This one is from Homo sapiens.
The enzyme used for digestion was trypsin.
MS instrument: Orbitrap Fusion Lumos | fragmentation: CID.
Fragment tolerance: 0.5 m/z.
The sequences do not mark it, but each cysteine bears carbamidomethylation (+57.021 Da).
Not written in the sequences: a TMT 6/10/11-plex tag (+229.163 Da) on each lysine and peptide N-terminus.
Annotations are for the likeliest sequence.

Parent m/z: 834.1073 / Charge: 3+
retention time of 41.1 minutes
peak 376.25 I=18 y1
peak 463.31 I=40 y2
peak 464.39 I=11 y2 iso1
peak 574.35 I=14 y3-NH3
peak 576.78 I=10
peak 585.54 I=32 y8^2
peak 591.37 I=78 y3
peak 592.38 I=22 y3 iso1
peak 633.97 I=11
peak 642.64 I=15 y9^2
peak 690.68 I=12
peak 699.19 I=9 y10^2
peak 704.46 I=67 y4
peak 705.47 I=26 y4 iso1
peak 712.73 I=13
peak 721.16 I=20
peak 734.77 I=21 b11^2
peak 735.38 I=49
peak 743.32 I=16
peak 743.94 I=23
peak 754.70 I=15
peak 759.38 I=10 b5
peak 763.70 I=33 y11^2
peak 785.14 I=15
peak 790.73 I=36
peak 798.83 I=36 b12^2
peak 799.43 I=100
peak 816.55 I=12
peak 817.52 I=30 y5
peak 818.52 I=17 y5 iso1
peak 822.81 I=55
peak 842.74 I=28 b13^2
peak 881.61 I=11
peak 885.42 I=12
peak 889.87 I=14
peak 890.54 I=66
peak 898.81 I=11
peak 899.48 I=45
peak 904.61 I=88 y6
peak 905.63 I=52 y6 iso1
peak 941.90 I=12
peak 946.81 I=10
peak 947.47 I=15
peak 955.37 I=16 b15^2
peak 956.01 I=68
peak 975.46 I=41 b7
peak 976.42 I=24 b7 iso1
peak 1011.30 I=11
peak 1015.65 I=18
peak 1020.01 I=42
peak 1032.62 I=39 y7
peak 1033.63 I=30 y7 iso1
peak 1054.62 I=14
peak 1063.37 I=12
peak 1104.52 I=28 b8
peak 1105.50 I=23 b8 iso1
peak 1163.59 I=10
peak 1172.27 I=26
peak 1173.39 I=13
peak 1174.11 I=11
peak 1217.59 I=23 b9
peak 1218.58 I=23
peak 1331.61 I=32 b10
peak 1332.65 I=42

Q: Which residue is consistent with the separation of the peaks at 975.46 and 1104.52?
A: The observed gap, 129.06, agrees with the residue mass of glutamate (E), 129.04.

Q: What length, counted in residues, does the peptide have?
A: It has 18 residues.

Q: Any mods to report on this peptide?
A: The answer is no.

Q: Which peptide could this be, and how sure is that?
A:
  QNESATDEINHQSLIQSK (prob. 99%)

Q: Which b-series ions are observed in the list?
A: b5, b7, b8, b9, b10, b11, b12, b13 and b15.

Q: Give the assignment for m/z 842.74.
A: m/z 842.74 corresponds to b13^2, i.e. the first 13 residues (QNESATDEINHQS), charge 2+.